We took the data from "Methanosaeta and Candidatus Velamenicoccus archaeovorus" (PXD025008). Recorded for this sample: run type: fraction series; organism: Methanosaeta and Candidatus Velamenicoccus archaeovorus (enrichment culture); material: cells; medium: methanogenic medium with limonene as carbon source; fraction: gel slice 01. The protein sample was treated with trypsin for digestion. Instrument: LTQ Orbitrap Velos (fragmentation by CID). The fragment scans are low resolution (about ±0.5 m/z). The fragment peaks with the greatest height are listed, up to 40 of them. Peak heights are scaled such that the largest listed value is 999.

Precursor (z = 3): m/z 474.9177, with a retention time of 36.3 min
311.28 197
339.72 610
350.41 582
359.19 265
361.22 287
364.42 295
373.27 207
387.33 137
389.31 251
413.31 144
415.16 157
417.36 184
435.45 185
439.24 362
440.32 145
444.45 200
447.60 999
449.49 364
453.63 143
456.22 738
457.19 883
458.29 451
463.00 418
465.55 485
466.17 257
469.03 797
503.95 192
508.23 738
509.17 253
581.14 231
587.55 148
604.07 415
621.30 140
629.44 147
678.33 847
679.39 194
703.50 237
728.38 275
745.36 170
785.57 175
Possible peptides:
* QFKEIVGLM[Oxidation]EGR (high)
Molecular formula: C62H103N17O19S | Calculated mass: 1421.7337 Da | Precursor mass error: -1.7 ppm | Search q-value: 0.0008 | Measured neutral mass: 1421.731 Da | Stretches of unproven order: Q1-I5, E10-R12
Annotated peaks: 311.28 -> y5^2; 339.72 -> y6^2; 361.22 -> y3; 364.42 -> b6-18^2; 373.27 -> b6^2; 389.31 -> y7^2; 469.03 -> precursor-18^3; 508.23 -> y4; 509.17 -> y4 13C; 587.55 -> b10-18^2; 621.30 -> y5; 629.44 -> b5-17; 678.33 -> y6; 679.39 -> y6 13C; 745.36 -> b6